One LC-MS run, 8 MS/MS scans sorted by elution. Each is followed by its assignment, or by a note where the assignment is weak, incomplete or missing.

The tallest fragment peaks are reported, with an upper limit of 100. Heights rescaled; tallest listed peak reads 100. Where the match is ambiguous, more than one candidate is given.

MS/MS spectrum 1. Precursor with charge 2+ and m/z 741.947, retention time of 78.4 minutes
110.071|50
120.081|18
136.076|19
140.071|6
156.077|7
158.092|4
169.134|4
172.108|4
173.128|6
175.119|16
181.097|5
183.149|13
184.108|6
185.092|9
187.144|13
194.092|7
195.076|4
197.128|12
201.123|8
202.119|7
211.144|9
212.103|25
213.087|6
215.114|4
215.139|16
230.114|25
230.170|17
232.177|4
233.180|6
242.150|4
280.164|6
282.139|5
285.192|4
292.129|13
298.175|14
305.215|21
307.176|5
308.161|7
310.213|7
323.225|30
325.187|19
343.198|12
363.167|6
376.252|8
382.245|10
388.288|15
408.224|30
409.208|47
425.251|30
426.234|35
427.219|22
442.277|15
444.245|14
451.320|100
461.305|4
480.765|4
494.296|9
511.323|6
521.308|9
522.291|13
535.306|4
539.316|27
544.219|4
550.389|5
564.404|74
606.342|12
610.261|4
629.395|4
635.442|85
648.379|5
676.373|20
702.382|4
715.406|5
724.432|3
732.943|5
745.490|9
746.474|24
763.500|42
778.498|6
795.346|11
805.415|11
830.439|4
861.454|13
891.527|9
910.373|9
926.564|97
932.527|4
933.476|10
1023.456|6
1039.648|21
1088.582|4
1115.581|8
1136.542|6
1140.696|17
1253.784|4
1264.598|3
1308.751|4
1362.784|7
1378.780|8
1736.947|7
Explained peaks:
  451.320 y1
  564.404 y2
  635.442 y3
  763.500 y4
  926.564 y5
  1039.648 y6
  1140.696 y7
  1253.784 y8
  230.114 b2
  343.198 b3
  444.245 b4
  745.490 y4-H2O
  746.474 y4-NH3
  212.103 b2-H2O
  213.087 b2-NH3
  325.187 b3-H2O
  426.234 b4-H2O
  427.219 b4-NH3
  539.316 b5-H2O
  702.382 b6-H2O
  830.439 b7-H2O
  202.119 a2
  732.943 p-H2O²⁺
  187.144 TL-CO internal
  197.128 TL-H2O internal
  215.139 TL internal
  292.129 YQ internal
  363.167 YQA internal
  136.076 imm. Y
  305.215 intact tag
First choice: QTLTIYQALK(+304.21), probability 99%
Matched intensity: 54%
Neutral mass: 1481.879 Da

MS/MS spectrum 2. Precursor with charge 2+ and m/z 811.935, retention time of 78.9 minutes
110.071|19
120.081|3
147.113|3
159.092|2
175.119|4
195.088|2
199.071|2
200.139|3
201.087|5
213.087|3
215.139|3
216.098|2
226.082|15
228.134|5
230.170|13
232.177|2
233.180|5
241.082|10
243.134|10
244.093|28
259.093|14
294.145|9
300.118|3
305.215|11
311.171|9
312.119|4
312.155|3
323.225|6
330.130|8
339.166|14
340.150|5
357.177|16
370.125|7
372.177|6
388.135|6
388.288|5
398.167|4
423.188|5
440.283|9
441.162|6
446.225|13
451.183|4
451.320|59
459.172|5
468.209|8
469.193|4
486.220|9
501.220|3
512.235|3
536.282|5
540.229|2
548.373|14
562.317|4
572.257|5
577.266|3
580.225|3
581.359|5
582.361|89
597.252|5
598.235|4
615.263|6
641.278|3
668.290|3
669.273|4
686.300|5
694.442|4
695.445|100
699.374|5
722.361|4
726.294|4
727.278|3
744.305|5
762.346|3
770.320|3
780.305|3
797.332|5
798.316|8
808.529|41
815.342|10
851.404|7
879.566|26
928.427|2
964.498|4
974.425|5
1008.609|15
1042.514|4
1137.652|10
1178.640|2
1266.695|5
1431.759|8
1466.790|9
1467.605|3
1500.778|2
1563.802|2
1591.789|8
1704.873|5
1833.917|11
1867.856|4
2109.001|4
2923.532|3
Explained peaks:
  451.320 y1
  582.361 y2
  695.445 y3
  808.529 y4
  879.566 y5
  440.283 y5²⁺
  1008.609 y6
  1137.652 y7
  1266.695 y8
  244.093 b2
  357.177 b3
  486.220 b4
  615.263 b5
  744.305 b6
  815.342 b7
  928.427 b8
  226.082 b2-H2O
  339.166 b3-H2O
  340.150 b3-NH3
  468.209 b4-H2O
  469.193 b4-NH3
  597.252 b5-H2O
  598.235 b5-NH3
  726.294 b6-H2O
  727.278 b6-NH3
  797.332 b7-H2O
  798.316 b7-NH3
  216.098 a2
  200.139 NL-CO internal
  201.087 EA internal
  215.139 LE-CO internal
  228.134 NL internal
  241.082 EE-H2O internal
  243.134 LE internal
  259.093 EE internal
  312.119 EEA-H2O internal
  330.130 EEA internal
  370.125 EEE-H2O internal
  372.177 LEE internal
  388.135 EEE internal
  459.172 EEEA internal
  501.220 LEEE internal
  305.215 intact tag
First choice: ENLEEEAIIMK(+304.21), probability 99%
Matched intensity: 68%
Neutral mass: 1621.855 Da

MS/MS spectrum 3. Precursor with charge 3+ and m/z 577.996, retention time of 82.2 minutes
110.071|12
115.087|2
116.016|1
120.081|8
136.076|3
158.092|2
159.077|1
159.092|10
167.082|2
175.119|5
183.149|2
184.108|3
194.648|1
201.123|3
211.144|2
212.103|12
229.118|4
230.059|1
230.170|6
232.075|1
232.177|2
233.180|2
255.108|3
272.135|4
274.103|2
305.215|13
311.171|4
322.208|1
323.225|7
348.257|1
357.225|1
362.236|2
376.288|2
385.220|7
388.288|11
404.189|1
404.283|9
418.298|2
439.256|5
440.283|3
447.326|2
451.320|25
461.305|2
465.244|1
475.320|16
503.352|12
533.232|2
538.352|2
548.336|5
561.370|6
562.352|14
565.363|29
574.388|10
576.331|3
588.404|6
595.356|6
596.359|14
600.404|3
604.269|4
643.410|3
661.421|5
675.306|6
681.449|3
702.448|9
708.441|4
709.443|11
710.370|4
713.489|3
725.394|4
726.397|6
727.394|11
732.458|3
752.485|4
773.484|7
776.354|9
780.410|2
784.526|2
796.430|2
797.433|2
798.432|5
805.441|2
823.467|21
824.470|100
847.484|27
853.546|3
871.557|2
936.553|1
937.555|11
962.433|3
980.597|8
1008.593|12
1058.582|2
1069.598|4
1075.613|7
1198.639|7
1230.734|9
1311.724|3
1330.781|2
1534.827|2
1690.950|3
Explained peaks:
  451.320 y1
  565.363 y2
  725.394 y3
  796.430 y4
  272.135 b2
  385.220 b3
  595.356 b5
  708.441 b6
  823.467 b7
  936.553 b8
  548.336 y2-NH3
  255.108 b2-NH3
  184.108 b3-H2O²⁺
  465.244 b4-NH3
  357.225 a3
  305.215 intact tag
First choice: DRLPLLDIAC(+57.02)NK(+304.21), probability 99%
Matched intensity: 20%
Neutral mass: 1730.966 Da

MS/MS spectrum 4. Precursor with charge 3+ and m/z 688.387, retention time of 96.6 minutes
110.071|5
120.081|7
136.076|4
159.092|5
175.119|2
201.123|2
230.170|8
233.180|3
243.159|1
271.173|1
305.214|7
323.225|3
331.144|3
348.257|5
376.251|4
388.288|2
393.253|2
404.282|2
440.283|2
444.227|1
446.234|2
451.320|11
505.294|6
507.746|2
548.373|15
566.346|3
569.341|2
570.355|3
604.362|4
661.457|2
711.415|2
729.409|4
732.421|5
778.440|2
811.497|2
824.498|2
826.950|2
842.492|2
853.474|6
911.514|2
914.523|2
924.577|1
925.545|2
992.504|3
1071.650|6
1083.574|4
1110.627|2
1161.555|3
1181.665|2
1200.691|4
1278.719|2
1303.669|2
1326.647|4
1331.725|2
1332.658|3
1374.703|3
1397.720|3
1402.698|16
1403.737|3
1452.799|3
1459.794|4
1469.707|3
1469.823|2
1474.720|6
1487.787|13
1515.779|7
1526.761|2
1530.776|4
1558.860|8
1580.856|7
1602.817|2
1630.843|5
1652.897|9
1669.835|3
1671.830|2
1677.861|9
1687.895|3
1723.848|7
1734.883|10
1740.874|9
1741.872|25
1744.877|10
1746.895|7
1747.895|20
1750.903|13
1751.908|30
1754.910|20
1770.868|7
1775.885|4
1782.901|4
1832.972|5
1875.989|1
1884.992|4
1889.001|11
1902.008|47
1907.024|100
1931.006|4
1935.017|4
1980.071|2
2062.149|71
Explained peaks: no ion series assigned
First choice: unknown
Neutral mass: 2062.139 Da

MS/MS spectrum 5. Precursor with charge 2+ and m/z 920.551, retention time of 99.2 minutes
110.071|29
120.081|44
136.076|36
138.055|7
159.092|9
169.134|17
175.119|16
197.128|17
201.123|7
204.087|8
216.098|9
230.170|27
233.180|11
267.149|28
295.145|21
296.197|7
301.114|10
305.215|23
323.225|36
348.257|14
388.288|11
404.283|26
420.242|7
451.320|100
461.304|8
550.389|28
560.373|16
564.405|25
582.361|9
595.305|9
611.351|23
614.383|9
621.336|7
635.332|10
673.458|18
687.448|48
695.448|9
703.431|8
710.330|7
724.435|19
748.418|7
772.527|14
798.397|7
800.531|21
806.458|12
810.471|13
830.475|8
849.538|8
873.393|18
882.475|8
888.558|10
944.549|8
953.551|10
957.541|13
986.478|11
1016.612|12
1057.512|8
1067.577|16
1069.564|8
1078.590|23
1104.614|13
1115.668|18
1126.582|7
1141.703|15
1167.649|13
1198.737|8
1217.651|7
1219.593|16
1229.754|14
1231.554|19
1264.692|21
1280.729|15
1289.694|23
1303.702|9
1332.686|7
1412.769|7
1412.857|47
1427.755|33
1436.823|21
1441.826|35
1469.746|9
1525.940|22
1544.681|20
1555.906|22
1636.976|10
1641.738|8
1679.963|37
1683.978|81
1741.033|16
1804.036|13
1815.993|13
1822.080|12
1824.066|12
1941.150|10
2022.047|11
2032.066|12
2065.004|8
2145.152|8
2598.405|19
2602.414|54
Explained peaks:
  451.320 y1
  611.351 y2
  724.435 y3
  1067.577 y6
  404.283 b1
  461.304 b2
  560.373 b3
  673.458 b4
  772.527 b5
  1115.668 b8
  305.215 intact tag
First choice: (+304.21)-VGVLVDEVIC(+57.02)K(+304.21) selected as M+1, probability 99%
Matched intensity: 16%
Neutral mass: 1839.087 Da (M+1 peak)

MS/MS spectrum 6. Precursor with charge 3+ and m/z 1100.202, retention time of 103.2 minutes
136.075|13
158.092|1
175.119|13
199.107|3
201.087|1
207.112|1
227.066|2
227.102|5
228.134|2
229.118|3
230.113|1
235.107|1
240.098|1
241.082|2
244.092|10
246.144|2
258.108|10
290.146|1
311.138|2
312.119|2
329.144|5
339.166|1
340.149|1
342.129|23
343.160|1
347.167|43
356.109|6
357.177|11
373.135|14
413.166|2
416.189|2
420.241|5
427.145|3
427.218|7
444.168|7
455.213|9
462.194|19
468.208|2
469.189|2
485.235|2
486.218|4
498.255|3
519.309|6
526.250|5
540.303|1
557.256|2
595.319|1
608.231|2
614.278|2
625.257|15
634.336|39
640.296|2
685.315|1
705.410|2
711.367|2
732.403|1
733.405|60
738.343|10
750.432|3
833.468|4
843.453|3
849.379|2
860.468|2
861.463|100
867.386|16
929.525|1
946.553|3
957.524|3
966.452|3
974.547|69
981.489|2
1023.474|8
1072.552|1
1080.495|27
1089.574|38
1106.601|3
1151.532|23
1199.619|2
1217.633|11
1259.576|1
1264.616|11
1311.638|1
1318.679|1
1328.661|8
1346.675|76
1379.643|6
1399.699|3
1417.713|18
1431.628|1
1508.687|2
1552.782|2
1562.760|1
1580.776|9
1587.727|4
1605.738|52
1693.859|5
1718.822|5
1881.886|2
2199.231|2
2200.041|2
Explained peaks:
  175.119 y1
  290.146 y2
  347.167 y3
  462.194 y4
  625.257 y5
  738.343 y6
  867.386 y7
  966.452 y8
  1023.474 y9
  1080.495 y10
  1151.532 y11
  1264.616 y12
  1379.643 y13
  1508.687 y14
  1605.738 y15
  1718.822 y16
  1881.886 y17
  420.241 b1
  519.309 b2
  634.336 b3
  733.405 b4
  861.463 b5
  974.547 b6
  1089.574 b7
  1217.633 b8
  1346.675 b9
  1417.713 b10
  1580.776 b11
  1693.859 b12
  158.092 y1-NH3
  608.231 y5-NH3
  849.379 y7-H2O
  1587.727 y15-H2O
  843.453 b5-H2O
  957.524 b6-NH3
  1072.552 b7-NH3
  1199.619 b8-H2O
  1328.661 b9-H2O
  1399.699 b10-H2O
  1562.760 b11-H2O
  705.410 a4
  833.468 a5
  946.553 a6
  1318.679 a9
  1552.782 a11
  199.107 PE-CO internal
  201.087 EA internal
  207.112 AY-CO internal
  227.102 PE internal
  228.134 VQ internal
  229.118 ID internal
  230.113 QE-CO internal
  235.107 AY internal
  240.098 QE-H2O internal
  244.092 DQ internal
  258.108 QE internal
  329.144 QEA internal
  342.129 PED internal
  343.160 DVQ internal
  357.177 QID internal
  373.135 DQE internal
  455.213 LPED internal
  485.235 QIDQ internal
  486.218 IDQE internal
  526.250 PEDIA internal
  136.075 imm. Y
First choice: (+304.21)-DVDVQIDQEAYLPEDIAGGVEIYN(+0.98)GDR, probability 99%
Matched intensity: 92%
Neutral mass: 3297.584 Da

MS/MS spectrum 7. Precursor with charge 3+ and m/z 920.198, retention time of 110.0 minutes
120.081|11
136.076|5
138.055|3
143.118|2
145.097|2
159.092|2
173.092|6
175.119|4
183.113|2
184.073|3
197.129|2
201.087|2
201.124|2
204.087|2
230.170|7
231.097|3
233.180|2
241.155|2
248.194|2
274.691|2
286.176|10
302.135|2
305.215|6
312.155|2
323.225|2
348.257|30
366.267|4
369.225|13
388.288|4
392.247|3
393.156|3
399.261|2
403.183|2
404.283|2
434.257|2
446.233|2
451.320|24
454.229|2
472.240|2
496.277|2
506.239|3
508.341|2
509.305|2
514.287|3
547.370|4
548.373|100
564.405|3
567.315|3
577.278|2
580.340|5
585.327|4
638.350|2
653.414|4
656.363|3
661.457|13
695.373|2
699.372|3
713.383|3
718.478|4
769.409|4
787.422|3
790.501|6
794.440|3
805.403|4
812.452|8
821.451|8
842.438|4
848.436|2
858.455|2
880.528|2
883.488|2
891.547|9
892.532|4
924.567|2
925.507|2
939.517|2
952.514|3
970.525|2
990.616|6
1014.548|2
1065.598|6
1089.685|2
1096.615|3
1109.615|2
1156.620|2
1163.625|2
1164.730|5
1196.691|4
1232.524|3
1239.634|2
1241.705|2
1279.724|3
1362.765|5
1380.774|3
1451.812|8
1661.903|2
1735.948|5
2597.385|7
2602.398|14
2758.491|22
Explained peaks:
  451.320 y1
  548.373 y2
  274.691 y2²⁺
  661.457 y3
  790.501 y4
  891.547 y5
  990.616 y6
  1089.685 y7
  173.092 b2
  286.176 b3
  399.261 b4
  514.287 b5
  585.327 b6
  656.363 b7
  713.383 b8
  812.452 b9
  883.488 b10
  970.525 b11
  1196.691 b13
  496.277 b5-H2O
  567.315 b6-H2O
  638.350 b7-H2O
  695.373 b8-H2O
  794.440 b9-H2O
  952.514 b11-H2O
  1065.598 b12-H2O
  1279.724 b14-H2O
  1380.774 b15-H2O
  1451.812 b16-H2O
  145.097 a2
  183.113 SL-H2O internal
  201.087 AE internal
  201.124 SL internal
  231.097 TE internal
  302.135 TAE internal
  403.183 TTAE internal
  305.215 intact tag
First choice: TALLDAAGVASLLTTAEAVVTEIPK(+304.21), probability 99%
Matched intensity: 50%
Neutral mass: 2757.572 Da

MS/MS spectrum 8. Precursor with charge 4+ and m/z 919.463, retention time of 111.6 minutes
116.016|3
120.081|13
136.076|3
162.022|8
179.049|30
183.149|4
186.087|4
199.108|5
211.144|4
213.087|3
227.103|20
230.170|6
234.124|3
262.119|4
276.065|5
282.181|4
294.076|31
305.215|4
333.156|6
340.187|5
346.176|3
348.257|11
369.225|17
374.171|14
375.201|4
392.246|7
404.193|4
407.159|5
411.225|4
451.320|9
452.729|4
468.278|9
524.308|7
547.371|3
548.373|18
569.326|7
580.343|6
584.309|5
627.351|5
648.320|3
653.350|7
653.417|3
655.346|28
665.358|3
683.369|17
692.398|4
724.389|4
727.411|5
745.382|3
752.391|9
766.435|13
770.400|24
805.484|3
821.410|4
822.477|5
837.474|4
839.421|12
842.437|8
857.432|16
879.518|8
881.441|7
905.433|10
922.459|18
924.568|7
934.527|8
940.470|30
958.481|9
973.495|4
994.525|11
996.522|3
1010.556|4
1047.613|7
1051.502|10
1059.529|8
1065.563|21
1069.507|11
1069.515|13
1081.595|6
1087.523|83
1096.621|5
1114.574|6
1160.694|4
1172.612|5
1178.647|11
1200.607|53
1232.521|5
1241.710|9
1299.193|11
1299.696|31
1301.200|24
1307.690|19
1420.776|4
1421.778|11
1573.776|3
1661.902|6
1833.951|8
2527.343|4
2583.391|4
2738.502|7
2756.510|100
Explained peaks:
  179.049 y1
  294.076 y2
  407.159 y3
  468.278 b1
  569.326 b2
  683.369 b3
  770.400 b4
  857.432 b5
  958.481 b6
  1087.523 b7
  1200.607 b8
  1573.776 b11
  276.065 y2-H2O
  665.358 b3-H2O
  752.391 b4-H2O
  839.421 b5-H2O
  940.470 b6-H2O
  1069.515 b7-H2O
  1059.529 a7
  1172.612 a8
  282.181 PIA internal
  333.156 ANF internal
  340.187 EIP internal
  374.171 PEF internal
  375.201 NFL internal
  404.193 AANF internal
  411.225 IAPE internal
  524.308 PEIAL internal
  584.309 PEFPI internal
  653.350 PEIALE internal
  655.346 PEFPIA internal
  120.081 imm. F
  136.076 imm. Y
  305.215 intact tag
First choice: (+304.21)-YTNSSTEIPEFPIAPEIALELLMAANFLDC(+57.02) selected as M+1, probability 85%; alternatively another sequence or form, probability 15%
Matched intensity: 44%
Neutral mass: 3673.823 Da (M+1 peak)

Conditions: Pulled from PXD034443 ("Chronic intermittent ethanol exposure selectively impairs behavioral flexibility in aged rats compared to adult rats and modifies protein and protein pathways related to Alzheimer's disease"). Derived from Rattus norvegicus. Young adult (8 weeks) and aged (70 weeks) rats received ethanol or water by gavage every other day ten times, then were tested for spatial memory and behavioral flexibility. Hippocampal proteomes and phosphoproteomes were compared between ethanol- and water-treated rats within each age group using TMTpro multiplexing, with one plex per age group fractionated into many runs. Recorded for this sample: material: hippocampus; time: young adult (8 weeks old at start); tmt mix: ethanol gavage and water gavage rats; fraction: 6. Protein digestion was performed with trypsin. For these measurements the instrument was Q Exactive HF.